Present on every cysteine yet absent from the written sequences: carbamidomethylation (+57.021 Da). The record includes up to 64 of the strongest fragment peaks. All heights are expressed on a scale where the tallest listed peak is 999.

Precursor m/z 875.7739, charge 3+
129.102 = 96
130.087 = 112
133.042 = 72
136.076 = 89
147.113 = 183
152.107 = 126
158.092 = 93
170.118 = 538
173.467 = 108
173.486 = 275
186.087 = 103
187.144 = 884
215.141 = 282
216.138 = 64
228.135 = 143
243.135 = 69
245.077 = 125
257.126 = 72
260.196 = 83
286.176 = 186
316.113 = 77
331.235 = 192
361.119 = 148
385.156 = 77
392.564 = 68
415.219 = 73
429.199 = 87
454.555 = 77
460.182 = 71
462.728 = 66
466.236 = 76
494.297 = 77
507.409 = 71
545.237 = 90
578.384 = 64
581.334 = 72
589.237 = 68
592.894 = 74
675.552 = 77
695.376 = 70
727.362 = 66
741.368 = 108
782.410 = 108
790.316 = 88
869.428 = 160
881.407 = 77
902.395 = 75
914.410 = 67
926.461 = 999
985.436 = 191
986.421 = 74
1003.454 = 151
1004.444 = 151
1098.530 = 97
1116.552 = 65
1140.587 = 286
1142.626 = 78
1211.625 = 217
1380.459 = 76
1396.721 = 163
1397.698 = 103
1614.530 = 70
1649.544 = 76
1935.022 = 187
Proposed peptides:
  TIAECLADELINAAK[+86.0368]GSSNSYAIK (fairly high)
Molecular formula: C112H185N29O41S; Calculated monoisotopic mass: 2624.3003 Da; Matched intensity: 64%; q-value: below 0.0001; Source protein: Small ribosomal subunit protein uS7 (Rps5, P97461); Residues: 168-191; Neutral mass: 2624.300 Da; Residues whose order the peaks leave open: T1-I2, C5-E9, N12-A13
Fragment matches:
129.102 = 96 (y1-18)
130.087 = 112 (y1-17)
133.042 = 72 (imm C(cam))
136.076 = 89 (imm Y)
147.113 = 183 (y1)
152.107 = 126 (?)
158.092 = 93 (int(NA-28))
170.118 = 538 (?)
173.467 = 108 (?)
173.486 = 275 (?)
186.087 = 103 (int(NA))
187.144 = 884 (a2)
215.141 = 282 (b2)
216.138 = 64 (?)
228.135 = 143 (int(IN))
243.135 = 69 (int(EL))
245.077 = 125 (int(DE))
257.126 = 72 (int(NAA))
260.196 = 83 (y2)
286.176 = 186 (b3)
316.113 = 77 (int(ADE))
331.235 = 192 (y3)
361.119 = 148 (int(AEC))
385.156 = 77 (?)
392.564 = 68 (?)
415.219 = 73 (b4)
429.199 = 87 (int(LADE))
454.555 = 77 (?)
460.182 = 71 (?)
462.728 = 66 (?)
466.236 = 76 (?)
494.297 = 77 (y4)
507.409 = 71 (?)
545.237 = 90 (?)
578.384 = 64 (?)
581.334 = 72 (y5)
589.237 = 68 (?)
592.894 = 74 (?)
675.552 = 77 (?)
695.376 = 70 (y6)
727.362 = 66 (?)
741.368 = 108 (b7-18)
782.410 = 108 (y7)
790.316 = 88 (?)
869.428 = 160 (y8)
881.407 = 77 (?)
902.395 = 75 (?)
914.410 = 67 (?)
926.461 = 999 (y9)
985.436 = 191 (b9-18)
986.421 = 74 (?)
1003.454 = 151 (b9)
1004.444 = 151 (?)
1098.530 = 97 (b10-18)
1116.552 = 65 (?)
1140.587 = 286 (y10)
1142.626 = 78 (?)
1211.625 = 217 (y11)
1380.459 = 76 (?)
1396.721 = 163 (y13)
1397.698 = 103 (?)
1614.530 = 70 (?)
1649.544 = 76 (?)
1935.022 = 187 (?)

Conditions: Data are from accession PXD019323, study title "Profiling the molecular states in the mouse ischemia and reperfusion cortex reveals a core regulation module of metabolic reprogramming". The sample analysed here came from Mus musculus. Enzymatic digestion was performed using trypsin. Measured on Q Exactive Plus (HCD).